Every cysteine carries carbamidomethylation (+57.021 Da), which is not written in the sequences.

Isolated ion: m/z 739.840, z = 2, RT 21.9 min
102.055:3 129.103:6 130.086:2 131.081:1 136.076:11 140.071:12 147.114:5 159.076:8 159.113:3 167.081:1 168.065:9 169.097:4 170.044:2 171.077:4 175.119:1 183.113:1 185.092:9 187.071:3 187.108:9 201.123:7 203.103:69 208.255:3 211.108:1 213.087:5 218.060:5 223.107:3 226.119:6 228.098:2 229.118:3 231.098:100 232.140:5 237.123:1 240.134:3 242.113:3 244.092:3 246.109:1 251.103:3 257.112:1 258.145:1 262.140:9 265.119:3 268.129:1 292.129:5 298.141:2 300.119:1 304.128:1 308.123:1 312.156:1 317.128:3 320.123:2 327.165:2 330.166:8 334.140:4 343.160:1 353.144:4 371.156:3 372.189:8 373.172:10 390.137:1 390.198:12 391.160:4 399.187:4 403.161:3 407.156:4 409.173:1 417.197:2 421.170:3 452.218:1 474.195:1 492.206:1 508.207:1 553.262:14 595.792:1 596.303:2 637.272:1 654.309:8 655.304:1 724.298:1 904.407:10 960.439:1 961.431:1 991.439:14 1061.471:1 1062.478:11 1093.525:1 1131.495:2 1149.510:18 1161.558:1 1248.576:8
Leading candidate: TEVSASYSTYQDK (very strong, 99%)
Mods: none | Molecular formula: C63H95N15O26 | Calculated monoisotopic mass: 1477.6573 Da | Intensity explained: 77% | Backbone bonds with an ion: 10 of 12 | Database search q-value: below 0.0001 | Protein's organism: Felis catus | Observed mass: 1477.665 Da | Order taken from the database: T1-E2, Y7-S8
Assigned peaks: y(1) = 147.11; y(2) = 262.14; y(3) = 390.20; y(4) = 553.26; y(5) = 654.31; y(7) = 904.41; y(8) = 991.44; y(9) = 1062.48; y(10) = 1149.51; y(11) = 1248.58; b(2) = 231.10; b(3) = 330.17; b(4) = 417.20; y(1)-H2O = 129.10; y(1)-NH3 = 130.09; y(3)-H2O = 372.19; y(3)-NH3 = 373.17; y(10)-H2O = 1131.50; b(2)-H2O = 213.09; b(3)-H2O = 312.16; b(4)-H2O = 399.19; a(2) = 203.10; SA-CO internal = 131.08; SA internal = 159.08; VS-CO internal = 159.11; VS-H2O internal = 169.10; VS internal = 187.11; EV-CO internal = 201.12; EV-H2O internal = 211.11; SY-CO internal = 223.11; SAS-H2O internal = 228.10; EV internal = 229.12; TY-CO internal = 237.12; VSA-H2O internal = 240.13; QD internal = 244.09; SAS internal = 246.11; SY internal = 251.10; VSA internal = 258.15; TY internal = 265.12; YQ internal = 292.13; YQD internal = 407.16; SASY internal = 409.17; TYQD internal = 508.21; imm. E = 102.06; imm. Y = 136.08

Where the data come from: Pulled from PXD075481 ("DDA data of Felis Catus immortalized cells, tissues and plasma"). Sampled organism(s): Felis catus. Resource study building a PeptideAtlas of the domestic cat proteome from immortalized feline cell lines, several tissues and serum using DDA proteomics. Tissues come from a single healthy cat, acquired as technical replicate runs; the aim is identification coverage, not comparison between groups. Sample details: material: brain tissue; health: healthy. The enzyme used for digestion was trypsin. Recorded with HCD fragmentation (instrument: Q Exactive HF).